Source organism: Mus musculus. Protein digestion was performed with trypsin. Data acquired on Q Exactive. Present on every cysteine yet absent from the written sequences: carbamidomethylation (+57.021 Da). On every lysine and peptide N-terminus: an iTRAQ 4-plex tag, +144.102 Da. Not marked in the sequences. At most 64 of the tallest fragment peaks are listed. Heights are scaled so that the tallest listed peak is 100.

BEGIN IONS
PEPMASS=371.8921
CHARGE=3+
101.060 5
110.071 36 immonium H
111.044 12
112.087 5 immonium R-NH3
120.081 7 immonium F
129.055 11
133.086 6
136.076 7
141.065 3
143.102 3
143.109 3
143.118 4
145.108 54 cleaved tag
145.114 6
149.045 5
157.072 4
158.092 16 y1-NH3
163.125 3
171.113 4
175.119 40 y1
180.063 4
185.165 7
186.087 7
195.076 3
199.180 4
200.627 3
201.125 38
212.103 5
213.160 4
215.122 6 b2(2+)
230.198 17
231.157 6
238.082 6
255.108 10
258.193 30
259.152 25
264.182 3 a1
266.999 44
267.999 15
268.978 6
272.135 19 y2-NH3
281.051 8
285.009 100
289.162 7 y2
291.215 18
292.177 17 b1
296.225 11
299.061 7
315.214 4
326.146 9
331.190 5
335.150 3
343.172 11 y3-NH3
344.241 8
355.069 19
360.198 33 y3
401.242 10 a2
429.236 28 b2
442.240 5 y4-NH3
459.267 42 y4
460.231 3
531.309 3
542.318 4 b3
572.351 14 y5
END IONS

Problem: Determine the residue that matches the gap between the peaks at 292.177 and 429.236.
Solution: They sit 137.059 apart, and that matches histidine (H) (residue mass 137.059).

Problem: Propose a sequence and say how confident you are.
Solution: FHLLVANR (confidence 99%)

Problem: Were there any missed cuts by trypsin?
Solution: No, none.

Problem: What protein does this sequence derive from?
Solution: TOM1-like protein 2 (Tom1l2, Q5SRX1), residues 85 to 92.

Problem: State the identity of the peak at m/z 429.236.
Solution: It is b2 at m/z 429.236: the first 2 residues (FH), charge 1+.